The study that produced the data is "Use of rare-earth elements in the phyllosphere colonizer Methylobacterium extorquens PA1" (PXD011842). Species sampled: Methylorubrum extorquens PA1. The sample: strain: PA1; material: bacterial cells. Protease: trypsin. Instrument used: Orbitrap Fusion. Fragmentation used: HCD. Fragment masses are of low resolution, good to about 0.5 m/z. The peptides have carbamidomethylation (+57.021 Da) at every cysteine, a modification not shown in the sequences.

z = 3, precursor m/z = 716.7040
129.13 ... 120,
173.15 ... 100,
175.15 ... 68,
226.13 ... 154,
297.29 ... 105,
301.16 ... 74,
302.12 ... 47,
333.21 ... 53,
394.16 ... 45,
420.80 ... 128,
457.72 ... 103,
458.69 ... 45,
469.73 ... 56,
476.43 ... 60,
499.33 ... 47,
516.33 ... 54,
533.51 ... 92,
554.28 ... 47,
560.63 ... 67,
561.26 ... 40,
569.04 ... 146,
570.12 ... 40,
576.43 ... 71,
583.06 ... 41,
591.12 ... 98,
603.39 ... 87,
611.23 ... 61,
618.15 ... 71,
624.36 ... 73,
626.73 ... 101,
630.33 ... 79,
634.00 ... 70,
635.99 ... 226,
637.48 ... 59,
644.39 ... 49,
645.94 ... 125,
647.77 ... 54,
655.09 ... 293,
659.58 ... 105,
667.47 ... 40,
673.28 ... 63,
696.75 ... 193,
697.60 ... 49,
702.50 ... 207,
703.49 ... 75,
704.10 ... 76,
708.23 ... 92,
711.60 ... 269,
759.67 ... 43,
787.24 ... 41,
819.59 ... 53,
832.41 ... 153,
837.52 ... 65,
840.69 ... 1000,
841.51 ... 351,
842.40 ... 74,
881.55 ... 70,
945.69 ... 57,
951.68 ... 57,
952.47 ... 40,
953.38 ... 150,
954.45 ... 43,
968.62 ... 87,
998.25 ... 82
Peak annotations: 175.15 -> y_1 +R | 516.33 -> y_5 | 644.39 -> y_6 +Q | 420.80 -> y_8 2+ +PV | 968.62 -> y_9 +Q | 953.38 -> y_17 2+ | 635.99 -> y_17 3+ | 659.58 -> y_18 3+ +A | 173.15 -> b_1 +(+43.01)-E | 637.48 -> b_6 | 591.12 -> b_10 2+ | 655.09 -> b_11 2+ +Q | 226.13 -> b_2-H2O | 645.94 -> b_11-H2O 2+ | 840.69 -> y_15 2+ or y_8
Potential peptides:
1. (+43.01)-EAPKPAKDYHQPVQGNLGR - fair, 80%
2. something unlisted - speculative, 20%
Precursor neutral mass: 2147.090 Da